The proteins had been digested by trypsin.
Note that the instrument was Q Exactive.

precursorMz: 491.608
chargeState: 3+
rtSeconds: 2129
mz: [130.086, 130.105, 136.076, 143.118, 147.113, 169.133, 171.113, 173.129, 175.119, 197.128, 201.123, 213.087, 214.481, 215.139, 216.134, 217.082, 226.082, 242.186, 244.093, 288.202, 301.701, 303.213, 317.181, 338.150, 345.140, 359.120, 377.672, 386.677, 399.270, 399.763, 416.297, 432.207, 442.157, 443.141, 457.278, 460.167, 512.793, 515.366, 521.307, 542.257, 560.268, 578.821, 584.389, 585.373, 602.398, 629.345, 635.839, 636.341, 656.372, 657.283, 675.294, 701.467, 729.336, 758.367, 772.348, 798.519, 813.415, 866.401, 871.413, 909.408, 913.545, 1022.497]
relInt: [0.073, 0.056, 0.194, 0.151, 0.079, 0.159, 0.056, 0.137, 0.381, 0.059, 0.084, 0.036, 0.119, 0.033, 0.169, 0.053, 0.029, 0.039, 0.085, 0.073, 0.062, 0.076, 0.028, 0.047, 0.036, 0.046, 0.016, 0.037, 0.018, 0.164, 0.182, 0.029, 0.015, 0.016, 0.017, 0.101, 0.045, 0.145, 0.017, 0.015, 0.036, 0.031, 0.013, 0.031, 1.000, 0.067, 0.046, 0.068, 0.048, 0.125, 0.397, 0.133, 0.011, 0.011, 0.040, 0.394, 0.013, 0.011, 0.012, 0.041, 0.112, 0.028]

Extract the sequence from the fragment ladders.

The neutral mass calculated from the precursor m/z 491.608 and charge 3+ is 1471.802 Da.

From the C-terminus, the y series, with water plus one proton (19.018) as its origin:
y1 175.119: +156.101 = R
y2 303.213: +128.094 = K
y3 416.297: +113.084 = L/I
y4 515.366: +99.069 = V
y5 602.398: +87.032 = S
y6 701.467: +99.069 = V
y7 798.519: +97.052 = P
y8 913.545: +115.026 = D
Between the last y ion and the whole peptide (MH+): 559.26 = a stretch that the mass alone does not identify

b ions in order from the N-terminus, measured from a proton (1.007):
b2 216.134: +215.127 = a gap that could be K + S
b3 317.181: +101.047 = T
b4 432.207: +115.026 = D
b5 560.268: +128.061 = Q
b6 675.294: +115.026 = D
b7 772.348: +97.054 = P
b8 871.413: +99.065 = V

These singly charged ions give only part of the sequence: <gap 215.127>TDQDPVSVLKR. Mass does not tell L from I, so L stands for either.

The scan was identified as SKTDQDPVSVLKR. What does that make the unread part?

215.127 Da is SK, whose residues add up to 215.127.
Its calculated mass is 1471.799 Da, and the precursor gives 1471.802.

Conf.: almost certain, 99%
Fragment annotation: {"602.398": "y5", "675.294": "b6", "798.519": "y7", "175.119": "y1", "416.297": "y3", "216.134": "b2", "399.763": "y7 2+", "169.133": "int. PV-CO", "515.366": "y4", "701.467": "y6", "657.283": "b6-H2O", "913.545": "y8", "460.167": "int. TDQD", "244.093": "int. DQ", "303.213": "y2", "629.345": "y11 2+", "301.701": "y5 2+", "197.128": "int. PV", "217.082": "int. TD", "338.150": "b6 2+", "359.120": "int. DQD", "512.793": "y9-NH3 2+", "772.348": "b7", "242.186": "int. LK", "386.677": "b7 2+", "560.268": "b5", "213.087": "int. DP", "345.140": "int. TDQ", "578.821": "y10 2+", "585.373": "y5-NH3", "432.207": "b4", "317.181": "b3", "399.270": "y3-NH3", "457.278": "y8 2+", "521.307": "y9 2+", "377.672": "b7-H2O 2+", "542.257": "b5-H2O", "584.389": "y5-H2O", "871.413": "b8"}